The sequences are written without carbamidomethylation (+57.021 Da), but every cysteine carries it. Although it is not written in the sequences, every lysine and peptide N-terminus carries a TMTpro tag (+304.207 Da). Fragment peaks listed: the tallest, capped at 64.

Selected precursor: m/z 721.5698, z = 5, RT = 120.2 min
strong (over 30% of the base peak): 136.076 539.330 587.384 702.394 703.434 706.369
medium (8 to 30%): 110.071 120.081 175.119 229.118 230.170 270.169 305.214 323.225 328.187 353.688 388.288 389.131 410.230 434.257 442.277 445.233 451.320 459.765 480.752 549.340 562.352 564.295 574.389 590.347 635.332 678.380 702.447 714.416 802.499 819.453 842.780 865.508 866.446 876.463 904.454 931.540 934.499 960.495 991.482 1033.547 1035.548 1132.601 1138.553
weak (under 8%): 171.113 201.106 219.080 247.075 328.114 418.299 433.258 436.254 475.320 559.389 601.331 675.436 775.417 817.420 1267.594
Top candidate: SGDAAIVDMVPGKPMCVESFSDYPPLGR
Estimated confidence: 90%
Alternative assignments: none in contention
Formula: C146[13C]14H253N35[15N]4O48S3; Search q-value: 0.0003; Order not fixed by the main ion series: S1-D3, V7-D8, M9-V17, S19-F20, P25-G27
Assigned peaks: 706.37 is b5, 136.08 is immonium Y, 539.33 is y5, 587.38 is internal PGK, 702.39 is y6, 635.33 is b4, 120.08 is immonium F, 819.45 is b6, 305.21 is intact tag, 175.12 is y1, 904.45 is y8, 442.28 is y4, 1033.55 is b8, 564.30 is b3, 270.17 is y5^2+, 1138.55 is y10, 389.13 is internal PMC, 229.12 is internal VE, 328.19 is internal IVD, 247.08 is internal DM, 817.42 is y7, 1267.59 is y11, 171.11 is internal LG, 219.08 is internal DM-CO

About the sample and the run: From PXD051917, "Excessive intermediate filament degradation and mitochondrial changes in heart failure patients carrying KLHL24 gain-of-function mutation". Organism(s): Homo sapiens. The protease here was trypsin. Fragmentation: HCD; instrument: Orbitrap Exploris 480.